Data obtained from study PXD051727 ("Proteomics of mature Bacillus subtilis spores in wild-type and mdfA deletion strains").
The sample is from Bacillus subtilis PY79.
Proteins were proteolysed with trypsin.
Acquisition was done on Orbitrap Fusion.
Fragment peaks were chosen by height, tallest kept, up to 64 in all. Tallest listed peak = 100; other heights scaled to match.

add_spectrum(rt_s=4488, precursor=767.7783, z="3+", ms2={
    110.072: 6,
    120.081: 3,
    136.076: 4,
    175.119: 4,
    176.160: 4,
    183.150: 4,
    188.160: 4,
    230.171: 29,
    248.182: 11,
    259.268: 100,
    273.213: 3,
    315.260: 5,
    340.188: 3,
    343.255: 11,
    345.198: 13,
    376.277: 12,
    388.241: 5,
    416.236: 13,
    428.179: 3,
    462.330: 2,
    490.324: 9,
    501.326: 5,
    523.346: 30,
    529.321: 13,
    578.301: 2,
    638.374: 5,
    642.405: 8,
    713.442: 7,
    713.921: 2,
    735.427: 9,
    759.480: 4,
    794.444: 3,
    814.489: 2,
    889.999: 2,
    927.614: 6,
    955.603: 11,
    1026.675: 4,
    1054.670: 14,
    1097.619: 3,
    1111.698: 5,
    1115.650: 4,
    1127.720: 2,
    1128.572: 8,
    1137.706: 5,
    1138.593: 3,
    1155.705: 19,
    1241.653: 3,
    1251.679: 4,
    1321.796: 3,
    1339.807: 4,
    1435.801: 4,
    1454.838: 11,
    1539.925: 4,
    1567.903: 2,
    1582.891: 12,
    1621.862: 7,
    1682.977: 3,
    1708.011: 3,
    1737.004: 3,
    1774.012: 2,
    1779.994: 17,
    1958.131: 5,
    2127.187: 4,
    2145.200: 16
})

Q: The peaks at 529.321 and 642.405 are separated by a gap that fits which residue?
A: Taking the difference yields 113.084, in agreement with leucine or isoleucine (L/I), residue mass 113.084.

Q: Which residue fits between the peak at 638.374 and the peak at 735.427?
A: A residue mass of 97.053, that of proline (P), matches the observed gap of 97.053.

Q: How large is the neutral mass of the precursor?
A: (m/z − 1.00728) × 3 = 2300.313 Da.

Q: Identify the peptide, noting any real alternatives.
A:
1. (tmt)-N(deam)AIIATGSRPIELPN(deam)FK(tmt) (99%)

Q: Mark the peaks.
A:
120.081	F immonium
230.171	tag ion
340.188	internal PIE
345.198	b1
376.277	y1
388.241	a2
416.236	b2
501.326	a3
523.346	y2
529.321	b3
638.374	y3
642.405	b4
713.442	b5
735.427	y4
814.489	b6
889.999	b15++
1097.619	b9-NH3

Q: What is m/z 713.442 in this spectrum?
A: It is b5 at m/z 713.442: the first 5 residues (NAIIA), charge 1+.

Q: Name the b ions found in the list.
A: b1, b2, b3, b4, b5, b6 and b15.